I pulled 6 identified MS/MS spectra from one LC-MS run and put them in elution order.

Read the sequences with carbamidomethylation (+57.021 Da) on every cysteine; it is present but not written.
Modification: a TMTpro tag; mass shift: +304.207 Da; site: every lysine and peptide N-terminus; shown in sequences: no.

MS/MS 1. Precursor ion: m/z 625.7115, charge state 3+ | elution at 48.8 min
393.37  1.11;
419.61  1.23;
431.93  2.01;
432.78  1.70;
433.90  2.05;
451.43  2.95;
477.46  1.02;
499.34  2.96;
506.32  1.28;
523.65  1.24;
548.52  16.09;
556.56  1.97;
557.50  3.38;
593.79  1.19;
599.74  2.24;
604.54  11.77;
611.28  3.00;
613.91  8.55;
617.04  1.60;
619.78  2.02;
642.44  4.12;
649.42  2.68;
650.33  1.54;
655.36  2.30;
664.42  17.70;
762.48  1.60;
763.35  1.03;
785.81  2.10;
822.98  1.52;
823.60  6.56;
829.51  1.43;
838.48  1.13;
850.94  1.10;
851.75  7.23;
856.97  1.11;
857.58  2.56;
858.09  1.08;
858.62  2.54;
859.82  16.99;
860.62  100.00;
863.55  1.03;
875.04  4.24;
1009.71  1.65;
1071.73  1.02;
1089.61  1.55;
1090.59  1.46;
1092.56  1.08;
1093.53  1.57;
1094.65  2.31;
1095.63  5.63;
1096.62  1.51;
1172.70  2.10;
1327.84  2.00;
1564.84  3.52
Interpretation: KESCLTPK (confidence 99%)
Formula: C64[13C]21H146N14[15N]6O23S; Monoisotopic mass: 1874.1117 Da; Mass error: +0.5 ppm; Neutral mass: 1874.113 Da
Annotated peaks: 451.43 -> y_1, 548.52 -> y_2, 649.42 -> y_3, 433.90 -> b_2++, 557.50 -> b_4++, 613.91 -> b_5++, 1327.84 -> b_6, 664.42 -> b_6++, 1095.63 -> b_4-H2O, 1096.62 -> b_4-H2O isotope

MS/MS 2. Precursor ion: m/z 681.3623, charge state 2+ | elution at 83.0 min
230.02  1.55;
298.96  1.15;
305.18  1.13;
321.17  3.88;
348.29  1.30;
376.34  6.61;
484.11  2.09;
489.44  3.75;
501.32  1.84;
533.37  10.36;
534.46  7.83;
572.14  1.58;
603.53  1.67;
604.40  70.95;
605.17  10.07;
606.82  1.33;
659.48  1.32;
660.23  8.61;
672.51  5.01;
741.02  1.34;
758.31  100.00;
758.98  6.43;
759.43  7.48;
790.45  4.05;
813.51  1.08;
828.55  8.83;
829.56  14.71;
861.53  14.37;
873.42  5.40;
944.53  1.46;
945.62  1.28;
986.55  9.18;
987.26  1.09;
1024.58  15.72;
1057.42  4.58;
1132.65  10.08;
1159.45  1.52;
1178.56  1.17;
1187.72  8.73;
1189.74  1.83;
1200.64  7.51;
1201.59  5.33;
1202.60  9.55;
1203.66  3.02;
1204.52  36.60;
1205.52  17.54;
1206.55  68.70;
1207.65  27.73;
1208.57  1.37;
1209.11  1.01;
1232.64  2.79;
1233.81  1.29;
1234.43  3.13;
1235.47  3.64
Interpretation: AIDWAYYR (confidence 99%)
Formula: C59[13C]7H93N13[15N]2O16; Monoisotopic mass: 1360.7100 Da; Mass error: +0.0 ppm; Neutral mass: 1360.710 Da
Annotated peaks: 501.32 -> y_3, 758.31 -> y_5, 873.42 -> y_6, 986.55 -> y_7, 376.34 -> b_1, 489.44 -> b_2, 604.40 -> b_3, 790.45 -> b_4, 861.53 -> b_5, 1024.58 -> b_6, 1187.72 -> b_7, 321.17 -> y_2-NH3, 348.29 -> a_1, 672.51 -> p-H2O++

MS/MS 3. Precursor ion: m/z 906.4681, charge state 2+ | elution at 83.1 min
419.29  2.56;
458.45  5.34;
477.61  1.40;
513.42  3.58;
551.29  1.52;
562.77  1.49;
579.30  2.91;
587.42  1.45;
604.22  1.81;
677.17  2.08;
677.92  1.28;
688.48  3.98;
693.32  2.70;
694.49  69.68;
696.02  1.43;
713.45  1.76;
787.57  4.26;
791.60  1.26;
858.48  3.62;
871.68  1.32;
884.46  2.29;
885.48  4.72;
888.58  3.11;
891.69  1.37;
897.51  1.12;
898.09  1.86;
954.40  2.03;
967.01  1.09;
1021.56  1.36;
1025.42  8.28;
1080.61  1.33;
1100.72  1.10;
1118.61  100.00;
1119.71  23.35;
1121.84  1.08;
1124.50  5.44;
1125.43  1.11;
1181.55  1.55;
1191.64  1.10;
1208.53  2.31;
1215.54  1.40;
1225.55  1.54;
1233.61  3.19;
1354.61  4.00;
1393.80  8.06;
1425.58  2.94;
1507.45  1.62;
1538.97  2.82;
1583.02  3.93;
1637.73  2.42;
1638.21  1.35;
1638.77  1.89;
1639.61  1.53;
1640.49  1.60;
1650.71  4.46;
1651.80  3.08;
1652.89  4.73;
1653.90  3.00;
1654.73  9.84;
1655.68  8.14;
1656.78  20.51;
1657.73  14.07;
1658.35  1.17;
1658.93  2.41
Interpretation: NCDPYAVTEAIVR (confidence 99%)
Formula: C72[13C]7H127N19[15N]2O25S; Monoisotopic mass: 1810.9208 Da; Mass error: +0.5 ppm; Neutral mass: 1810.922 Da
Annotated peaks: 458.45 -> y_4, 688.48 -> y_6, 787.57 -> y_7, 858.48 -> y_8, 1118.61 -> y_10, 1233.61 -> y_11, 1393.80 -> y_12, 419.29 -> b_1, 579.30 -> b_2, 694.49 -> b_3, 954.40 -> b_5, 1025.42 -> b_6, 1124.50 -> b_7, 1354.61 -> b_9, 1425.58 -> b_10, 1538.97 -> b_11, 1637.73 -> b_12, 677.17 -> b_3-NH3, 1208.53 -> b_8-NH3, 1119.71 -> y_10 isotope, 1125.43 -> b_7 isotope

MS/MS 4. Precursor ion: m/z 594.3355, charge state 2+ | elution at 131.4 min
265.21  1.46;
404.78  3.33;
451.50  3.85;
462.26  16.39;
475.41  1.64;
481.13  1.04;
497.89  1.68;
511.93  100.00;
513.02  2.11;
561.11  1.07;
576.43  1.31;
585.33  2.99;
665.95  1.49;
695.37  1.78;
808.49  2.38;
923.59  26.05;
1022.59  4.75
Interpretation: LYNLDVF (confidence 99%)
Formula: C51[13C]7H87N9[15N]2O15; Monoisotopic mass: 1186.6559 Da; Mass error: +0.5 ppm; Neutral mass: 1186.656 Da
Annotated peaks: 265.21 -> y_2, 695.37 -> b_3, 808.49 -> b_4, 923.59 -> b_5, 1022.59 -> b_6, 585.33 -> p-H2O++

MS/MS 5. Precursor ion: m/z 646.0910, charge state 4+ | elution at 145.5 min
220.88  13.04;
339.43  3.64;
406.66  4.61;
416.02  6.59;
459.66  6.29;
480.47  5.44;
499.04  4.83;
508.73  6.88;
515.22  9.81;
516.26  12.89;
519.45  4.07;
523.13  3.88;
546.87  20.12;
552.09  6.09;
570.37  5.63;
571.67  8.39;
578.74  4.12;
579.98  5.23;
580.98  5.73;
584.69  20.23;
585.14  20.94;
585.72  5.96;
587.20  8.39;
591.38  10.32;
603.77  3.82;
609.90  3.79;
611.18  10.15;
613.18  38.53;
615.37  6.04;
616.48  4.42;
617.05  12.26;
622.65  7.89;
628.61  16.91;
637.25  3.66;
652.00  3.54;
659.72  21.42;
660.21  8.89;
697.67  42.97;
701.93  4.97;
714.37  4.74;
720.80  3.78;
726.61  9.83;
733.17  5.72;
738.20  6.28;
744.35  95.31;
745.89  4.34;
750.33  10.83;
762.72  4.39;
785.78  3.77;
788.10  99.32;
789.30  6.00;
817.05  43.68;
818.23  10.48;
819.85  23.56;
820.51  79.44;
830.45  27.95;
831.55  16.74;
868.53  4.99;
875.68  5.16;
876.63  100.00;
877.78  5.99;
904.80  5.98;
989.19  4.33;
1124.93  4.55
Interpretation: VADALANAAGHLDDLPGALSALSD (confidence 85%)
Formula: C105[13C]7H182N28[15N]2O39; Monoisotopic mass: 2580.3356 Da; Mass error: -0.3 ppm; Neutral mass: 2580.335 Da
Annotated peaks: 220.88 -> y_2, 830.45 -> y_9, 819.85 -> b_14++, 876.63 -> b_15++, 989.19 -> b_18++, 831.55 -> y_9 isotope

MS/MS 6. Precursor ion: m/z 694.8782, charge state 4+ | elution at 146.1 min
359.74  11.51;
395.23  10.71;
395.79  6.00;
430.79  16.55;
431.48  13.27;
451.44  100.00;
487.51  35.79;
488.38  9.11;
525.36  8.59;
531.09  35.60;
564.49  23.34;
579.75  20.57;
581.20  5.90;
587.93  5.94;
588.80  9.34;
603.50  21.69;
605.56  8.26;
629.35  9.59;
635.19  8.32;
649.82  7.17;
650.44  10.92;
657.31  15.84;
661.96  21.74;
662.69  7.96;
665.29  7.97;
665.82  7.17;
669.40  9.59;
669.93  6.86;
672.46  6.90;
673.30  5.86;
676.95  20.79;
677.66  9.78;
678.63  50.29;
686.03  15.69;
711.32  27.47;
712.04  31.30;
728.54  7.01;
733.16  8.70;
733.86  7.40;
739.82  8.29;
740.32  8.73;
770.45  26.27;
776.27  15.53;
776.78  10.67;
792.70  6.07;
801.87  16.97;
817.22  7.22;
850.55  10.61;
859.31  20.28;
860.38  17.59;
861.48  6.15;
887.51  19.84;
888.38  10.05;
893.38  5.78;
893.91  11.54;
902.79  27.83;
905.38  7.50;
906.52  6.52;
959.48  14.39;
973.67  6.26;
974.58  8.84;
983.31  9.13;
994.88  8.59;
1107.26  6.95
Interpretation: N[Deamidated]GQLAAISDFVGEDELFTLK (confidence 95%)
Formula: C113[13C]14H200N24[15N]4O40; Monoisotopic mass: 2775.4828 Da; Mass error: +0.3 ppm; Neutral mass: 2775.484 Da
Annotated peaks: 451.44 -> y_1, 564.49 -> y_2, 678.63 -> y_9++, 801.87 -> y_11++, 859.31 -> y_12++, 902.79 -> y_13++, 959.48 -> y_14++, 994.88 -> y_15++, 605.56 -> b_3, 973.67 -> b_7, 487.51 -> b_7++, 531.09 -> b_8++, 661.96 -> b_10++, 711.32 -> b_11++, 740.32 -> b_12++, 983.31 -> b_16++, 1107.26 -> b_18++, 792.70 -> y_11-H2O++

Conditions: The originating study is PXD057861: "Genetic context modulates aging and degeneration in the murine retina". Sample: Mus musculus. The sample: material: retina; mixed conditions: nine mouse strains at 4, 12 and 18 months, both sexes, plus pooled carrier channel. Protease used: trypsin. Which instrument and fragmentation? Orbitrap Eclipse and CID. Fragment m/z values are accurate only to about 0.5.